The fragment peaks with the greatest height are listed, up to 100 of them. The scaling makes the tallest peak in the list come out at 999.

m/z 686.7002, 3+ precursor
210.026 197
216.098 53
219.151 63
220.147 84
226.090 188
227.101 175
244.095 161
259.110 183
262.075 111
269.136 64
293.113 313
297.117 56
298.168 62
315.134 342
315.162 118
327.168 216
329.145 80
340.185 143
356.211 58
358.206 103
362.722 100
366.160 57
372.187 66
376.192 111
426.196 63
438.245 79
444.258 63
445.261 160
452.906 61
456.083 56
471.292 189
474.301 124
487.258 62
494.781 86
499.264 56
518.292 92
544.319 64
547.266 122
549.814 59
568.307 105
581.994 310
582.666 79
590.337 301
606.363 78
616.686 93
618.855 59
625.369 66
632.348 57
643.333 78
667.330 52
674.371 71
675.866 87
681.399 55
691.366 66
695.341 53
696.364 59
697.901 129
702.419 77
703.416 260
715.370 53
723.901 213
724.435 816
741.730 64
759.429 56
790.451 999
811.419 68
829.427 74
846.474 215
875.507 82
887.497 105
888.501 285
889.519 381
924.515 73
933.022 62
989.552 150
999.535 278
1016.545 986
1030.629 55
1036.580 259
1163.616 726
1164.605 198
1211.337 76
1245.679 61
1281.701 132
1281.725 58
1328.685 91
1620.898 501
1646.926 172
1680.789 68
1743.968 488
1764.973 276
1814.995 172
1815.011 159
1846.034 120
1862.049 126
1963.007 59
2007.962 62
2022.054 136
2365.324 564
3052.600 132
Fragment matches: 674.371 -> y12²⁺, 723.901 -> y13²⁺ +V, 1646.926 -> y15 +SI, 1743.968 -> y16 +P, 581.994 -> y16³⁺, 1814.995 -> y17 +A, 244.095 -> b2 +EN, 315.134 -> b3 +A, 1328.685 -> b12, 297.117 -> b3-H2O, 216.098 -> a2
Rank 1: ENAPSIVFIDEIDAIGKAR (prob. 90%)
PTMs: none; Monoisotopic mass: 2057.0793 Da; From protein: Mitochondrial inner membrane m-AAA protease component YTA12 (YTA12, P40341); Position in protein: 438-456; Species: Saccharomyces cerevisiae; Precursor neutral mass: 2057.079 Da; Residues the ladder does not order: E1-N2, S5-I6, F8-I12, D13-R19

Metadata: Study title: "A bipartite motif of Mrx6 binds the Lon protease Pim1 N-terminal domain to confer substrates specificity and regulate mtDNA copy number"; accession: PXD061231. Sample: Saccharomyces cerevisiae. Sample conditions: material: mitochondria. The proteins had been digested by trypsin. Spectrometer: impact II. Peaks come from MaxQuant's processed lists, in which most multiply charged fragments are given as 1+.